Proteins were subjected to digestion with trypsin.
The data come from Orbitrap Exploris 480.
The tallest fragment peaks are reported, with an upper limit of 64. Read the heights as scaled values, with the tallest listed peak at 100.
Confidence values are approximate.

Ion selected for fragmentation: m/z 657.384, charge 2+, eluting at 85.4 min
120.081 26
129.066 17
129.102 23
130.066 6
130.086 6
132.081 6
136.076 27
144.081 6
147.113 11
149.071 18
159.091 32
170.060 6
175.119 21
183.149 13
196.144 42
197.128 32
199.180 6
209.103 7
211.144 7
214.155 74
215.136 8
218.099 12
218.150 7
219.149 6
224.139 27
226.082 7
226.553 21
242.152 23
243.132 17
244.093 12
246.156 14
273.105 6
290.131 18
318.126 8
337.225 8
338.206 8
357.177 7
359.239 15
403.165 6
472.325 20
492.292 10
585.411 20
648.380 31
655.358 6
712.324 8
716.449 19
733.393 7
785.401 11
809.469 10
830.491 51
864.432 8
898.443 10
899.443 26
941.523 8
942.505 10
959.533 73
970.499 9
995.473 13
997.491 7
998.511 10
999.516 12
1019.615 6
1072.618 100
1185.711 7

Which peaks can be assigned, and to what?
1072.62 [y9] | 214.16 [a2] | 959.53 [y8] | 830.49 [y7] | 648.38 [prec-H2O^2+] | 224.14 [b2-H2O] | 242.15 [b2] | 175.12 [y1] | 585.41 [y5] | 472.33 [y4] | 716.45 [y6] | 243.13 [internal IE] | 359.24 [y3] | 246.16 [y2] | 244.09 [internal EN] | 942.51 [y8-NH3] | 941.52 [y8-H2O] | 337.23 [b3-H2O] | 338.21 [b3-NH3] | 226.08 [internal EN-H2O] | 1185.71 [y10] | 357.18 [internal IEN]

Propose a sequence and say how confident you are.
QIIENMLLIAR
P(correct): 0.99
Next best: none close

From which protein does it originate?
histidine kinase (Ferpe_0987, H9UC54), residues 259 to 269.